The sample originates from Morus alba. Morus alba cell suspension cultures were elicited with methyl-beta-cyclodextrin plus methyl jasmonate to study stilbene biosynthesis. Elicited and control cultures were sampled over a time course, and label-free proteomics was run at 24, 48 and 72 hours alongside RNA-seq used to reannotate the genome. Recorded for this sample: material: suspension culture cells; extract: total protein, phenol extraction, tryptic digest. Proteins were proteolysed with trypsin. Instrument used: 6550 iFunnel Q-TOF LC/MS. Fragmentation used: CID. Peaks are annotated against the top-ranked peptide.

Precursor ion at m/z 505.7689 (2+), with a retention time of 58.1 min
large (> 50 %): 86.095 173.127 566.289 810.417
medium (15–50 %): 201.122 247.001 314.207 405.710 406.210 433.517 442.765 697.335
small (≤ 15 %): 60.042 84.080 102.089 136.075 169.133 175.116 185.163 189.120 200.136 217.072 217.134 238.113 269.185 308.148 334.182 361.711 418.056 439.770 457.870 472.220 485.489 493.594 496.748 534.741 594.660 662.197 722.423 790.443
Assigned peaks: 173.127: a2; 86.095: imm(L/I); 810.417: y6; 566.289: y4; 201.122: b2; 697.335: y5; 314.207: b3; 405.710: y6^2; 136.075: imm(Y); 175.116: y1
Call: SIIMYLDR (prob. 0.90)
PTMs: none | Chemical formula: C45H75N11O13S | Theoretical neutral mass: 1009.5267 Da | Bond coverage: 4 of 7 | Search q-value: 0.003 | From protein: phosphoglycerate mutase (2,3-diphosphoglycerate-dependent) (L484_016595, W9QVZ8) | Residues: 276-283 | Order not shown by the fragments: S1-I2, Y5-D7